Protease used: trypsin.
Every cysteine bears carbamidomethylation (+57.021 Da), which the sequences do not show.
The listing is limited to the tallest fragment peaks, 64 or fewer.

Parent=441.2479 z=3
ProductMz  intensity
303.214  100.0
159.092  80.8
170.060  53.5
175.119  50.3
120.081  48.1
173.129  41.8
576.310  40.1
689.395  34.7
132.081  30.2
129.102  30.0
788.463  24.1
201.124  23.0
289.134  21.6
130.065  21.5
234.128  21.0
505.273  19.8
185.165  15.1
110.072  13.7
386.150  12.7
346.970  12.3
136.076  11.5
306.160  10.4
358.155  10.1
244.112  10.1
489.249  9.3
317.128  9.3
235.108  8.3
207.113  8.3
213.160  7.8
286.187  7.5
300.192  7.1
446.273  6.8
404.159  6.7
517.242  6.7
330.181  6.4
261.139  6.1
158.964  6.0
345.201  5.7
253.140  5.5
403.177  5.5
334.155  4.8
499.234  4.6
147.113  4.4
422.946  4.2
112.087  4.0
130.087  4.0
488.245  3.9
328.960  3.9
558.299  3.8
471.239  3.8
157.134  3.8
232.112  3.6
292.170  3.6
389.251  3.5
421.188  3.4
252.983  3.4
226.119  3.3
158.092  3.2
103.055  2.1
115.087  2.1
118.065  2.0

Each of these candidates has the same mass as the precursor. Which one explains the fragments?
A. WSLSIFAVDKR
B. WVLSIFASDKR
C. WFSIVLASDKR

The answer is C.

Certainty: confident, 99%
Fragment matches: 303.21 [y2], 159.09 [immonium W], 175.12 [y1], 120.08 [immonium F], 173.13 [int SI-CO], 576.31 [y5], 689.40 [y6], 788.46 [y7], 201.12 [int SI], 505.27 [y4], 185.17 [int IV-CO], 306.16 [a2], 235.11 [int FS], 207.11 [int FS-CO], 213.16 [int IV], 286.19 [y2-NH3], 300.19 [int SIV], 345.20 [y6^2], 253.14 [y4^2], 403.18 [b3-H2O], 334.16 [b2], 112.09 [immonium R-NH3], 488.25 [y4-NH3], 558.30 [y5-H2O], 421.19 [b3], 158.09 [y1-NH3]